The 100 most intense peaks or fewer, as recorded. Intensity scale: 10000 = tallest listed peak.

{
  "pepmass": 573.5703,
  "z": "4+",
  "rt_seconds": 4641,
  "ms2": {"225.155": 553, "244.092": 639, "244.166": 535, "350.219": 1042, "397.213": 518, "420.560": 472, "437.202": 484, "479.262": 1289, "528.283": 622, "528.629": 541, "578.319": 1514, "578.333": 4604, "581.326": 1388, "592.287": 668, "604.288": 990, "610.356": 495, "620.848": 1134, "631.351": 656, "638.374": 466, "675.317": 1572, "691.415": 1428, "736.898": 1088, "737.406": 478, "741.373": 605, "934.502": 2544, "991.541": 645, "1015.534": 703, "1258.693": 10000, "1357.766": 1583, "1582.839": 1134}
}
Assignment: HVIEVLQDVPGISFTHFKPK [very strong, 99%]
Elemental formula: C108H167N27O28
Monoisotopic mass: 2290.2474 Da
Precursor mass error: +2.1 ppm
Matched intensity: 73%
Cleavages seen: 10 of 19
Precursor neutral mass: 2290.252 Da
Residues the ladder does not order: H1-I3, G11-I12, S13-K18, P19-K20
Peaks accounted for:
int QD	244.092
y2+	244.166
b3+	350.219
b4+	479.262
b5+	578.333
y10++	581.326
y11-H2O++	620.848
b6+	691.415
y13++	736.898
y13++ M+1	737.406
b8+	934.502
y8+	991.541
y11+	1258.693
y12+	1357.766
y14-H2O+	1582.839

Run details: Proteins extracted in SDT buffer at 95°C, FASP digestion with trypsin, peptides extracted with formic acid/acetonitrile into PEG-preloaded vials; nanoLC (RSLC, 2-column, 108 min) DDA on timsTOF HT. The digest was prepared with trypsin. Mass spectrometer: timsTOF HT.